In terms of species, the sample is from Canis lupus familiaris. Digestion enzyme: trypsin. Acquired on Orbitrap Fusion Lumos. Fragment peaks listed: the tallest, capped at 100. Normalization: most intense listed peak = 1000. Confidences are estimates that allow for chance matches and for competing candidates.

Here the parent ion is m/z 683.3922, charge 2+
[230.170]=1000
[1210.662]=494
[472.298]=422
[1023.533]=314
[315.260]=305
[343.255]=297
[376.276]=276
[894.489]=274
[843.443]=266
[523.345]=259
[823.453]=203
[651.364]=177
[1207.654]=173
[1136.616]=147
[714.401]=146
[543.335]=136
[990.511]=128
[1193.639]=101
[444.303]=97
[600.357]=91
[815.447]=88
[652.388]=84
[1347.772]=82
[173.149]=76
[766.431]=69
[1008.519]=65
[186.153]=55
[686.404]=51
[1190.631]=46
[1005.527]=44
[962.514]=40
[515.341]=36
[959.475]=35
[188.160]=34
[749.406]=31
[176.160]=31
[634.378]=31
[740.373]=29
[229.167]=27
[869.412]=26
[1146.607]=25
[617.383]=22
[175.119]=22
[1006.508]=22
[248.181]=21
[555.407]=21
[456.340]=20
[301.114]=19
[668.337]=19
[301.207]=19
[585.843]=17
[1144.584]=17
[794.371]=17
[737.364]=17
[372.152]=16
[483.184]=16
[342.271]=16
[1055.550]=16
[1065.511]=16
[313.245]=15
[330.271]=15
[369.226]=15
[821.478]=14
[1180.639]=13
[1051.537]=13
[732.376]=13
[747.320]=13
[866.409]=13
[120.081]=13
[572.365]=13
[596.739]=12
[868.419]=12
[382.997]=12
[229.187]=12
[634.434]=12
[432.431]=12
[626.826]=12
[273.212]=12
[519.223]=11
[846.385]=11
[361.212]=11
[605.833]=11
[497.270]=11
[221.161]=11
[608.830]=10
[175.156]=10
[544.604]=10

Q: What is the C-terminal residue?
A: K, that is, lysine.

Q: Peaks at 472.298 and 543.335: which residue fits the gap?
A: Measured gap 71.037 versus residue mass 71.037: a match to alanine (A).

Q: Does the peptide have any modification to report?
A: Yes - a TMT 6/10/11-plex tag on the N-terminus and a TMT 6/10/11-plex tag on K8.

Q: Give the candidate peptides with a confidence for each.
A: [+229.1629]-IEAGNEFK[+229.1629]
Estimated confidence: very strong
Also possible: none

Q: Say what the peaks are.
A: 376.28 = y_1, 523.35 = y_2, 652.39 = y_3, 766.43 = y_4, 823.45 = y_5, 894.49 = y_6, 1023.53 = y_7, 343.26 = b_1, 472.30 = b_2, 543.34 = b_3, 600.36 = b_4, 714.40 = b_5, 843.44 = b_6, 990.51 = b_7, 634.38 = y_3-H2O, 749.41 = y_4-NH3, 1005.53 = y_7-H2O, 1006.51 = y_7-NH3, 315.26 = a_1, 444.30 = a_2, 515.34 = a_3, 572.37 = a_4, 686.40 = a_5, 815.45 = a_6, 962.51 = a_7, 301.11 = GNE internal, 372.15 = EAGN internal, 120.08 = imm F, 230.17 = tag ion

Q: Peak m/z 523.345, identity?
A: That peak, m/z 523.345, is y_2: the last 2 residues (FK), charge 1+.

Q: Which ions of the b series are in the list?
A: b1, b2, b3, b4, b5, b6 and b7.

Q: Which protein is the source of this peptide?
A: non-specific serine/threonine protein kinase (DAPK3, A0A8C0QFG2), residues 168 to 175.